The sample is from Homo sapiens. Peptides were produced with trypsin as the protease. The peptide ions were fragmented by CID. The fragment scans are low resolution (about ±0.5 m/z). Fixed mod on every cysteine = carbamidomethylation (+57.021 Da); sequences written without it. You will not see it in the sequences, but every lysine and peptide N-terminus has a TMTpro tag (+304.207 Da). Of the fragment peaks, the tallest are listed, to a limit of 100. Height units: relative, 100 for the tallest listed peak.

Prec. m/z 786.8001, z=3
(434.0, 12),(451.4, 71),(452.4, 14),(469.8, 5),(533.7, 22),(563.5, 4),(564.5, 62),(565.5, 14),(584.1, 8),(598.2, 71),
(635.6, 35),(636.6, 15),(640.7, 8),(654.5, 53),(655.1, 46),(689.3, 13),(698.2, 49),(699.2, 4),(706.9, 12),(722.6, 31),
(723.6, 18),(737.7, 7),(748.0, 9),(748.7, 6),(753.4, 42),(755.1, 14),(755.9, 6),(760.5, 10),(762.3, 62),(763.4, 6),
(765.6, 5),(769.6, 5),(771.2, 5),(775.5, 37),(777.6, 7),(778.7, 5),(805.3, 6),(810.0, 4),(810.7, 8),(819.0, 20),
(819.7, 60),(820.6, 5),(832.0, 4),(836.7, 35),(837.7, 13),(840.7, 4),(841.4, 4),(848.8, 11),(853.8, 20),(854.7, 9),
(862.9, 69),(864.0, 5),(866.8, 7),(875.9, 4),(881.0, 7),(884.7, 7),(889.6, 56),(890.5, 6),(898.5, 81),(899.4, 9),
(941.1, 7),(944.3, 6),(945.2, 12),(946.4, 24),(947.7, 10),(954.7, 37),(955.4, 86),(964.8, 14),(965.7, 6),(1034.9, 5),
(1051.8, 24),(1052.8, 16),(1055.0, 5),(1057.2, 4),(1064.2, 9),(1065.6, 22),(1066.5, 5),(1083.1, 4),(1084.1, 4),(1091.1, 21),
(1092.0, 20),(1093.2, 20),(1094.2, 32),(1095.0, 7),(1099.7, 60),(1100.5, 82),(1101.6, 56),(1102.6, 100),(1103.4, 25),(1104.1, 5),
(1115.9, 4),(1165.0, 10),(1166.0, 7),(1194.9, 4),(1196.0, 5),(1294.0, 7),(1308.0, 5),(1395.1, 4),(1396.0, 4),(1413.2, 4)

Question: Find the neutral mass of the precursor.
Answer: Mass (neutral) 2357.378 Da, computed as (m/z − 1.00728) × 3.

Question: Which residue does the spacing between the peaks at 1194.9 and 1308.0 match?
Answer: The step is 113.1; leucine or isoleucine (L/I) has residue mass 113.1 and matches it.

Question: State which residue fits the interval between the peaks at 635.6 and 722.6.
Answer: Subtraction gives 87.0, which matches the residue mass of serine (S) (87.0).

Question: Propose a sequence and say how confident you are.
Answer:
* KEAQELSQNSAIK	99%

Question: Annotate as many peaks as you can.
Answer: 434.0 -> b2^2+, 451.4 -> y1, 452.4 -> y1 M+1, 533.7 -> b4^2+, 564.5 -> y2, 565.5 -> y2 M+1, 598.2 -> b5^2+, 635.6 -> y3, 636.6 -> y3 M+1, 654.5 -> b6^2+, 689.3 -> b7-H2O^2+, 698.2 -> b7^2+, 722.6 -> y4, 723.6 -> y4 M+1, 737.7 -> b1, 762.3 -> b8^2+, 819.0 -> b9^2+, 836.7 -> y5, 837.7 -> y5 M+1, 848.8 -> b2-H2O, 853.8 -> b10-H2O^2+, 862.9 -> b10^2+, 866.8 -> b2, 954.7 -> b12^2+, 964.8 -> y6, 965.7 -> y6 M+1, 1051.8 -> y7, 1052.8 -> y7 M+1, 1194.9 -> b5, 1308.0 -> b6, 1395.1 -> b7, 1396.0 -> b7 M+1

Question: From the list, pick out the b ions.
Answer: b1, b2, b4, b5, b6, b7, b8, b9, b10 and b12.

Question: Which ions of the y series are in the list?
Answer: y1, y2, y3, y4, y5, y6 and y7.

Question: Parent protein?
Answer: Nucleolar RNA helicase 2 (DDX21, Q9NR30), residues 449 to 461.

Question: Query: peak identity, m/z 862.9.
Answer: Ion b10^2+ is the peak at m/z 862.9: the first 10 residues (KEAQELSQNS), charge 2+.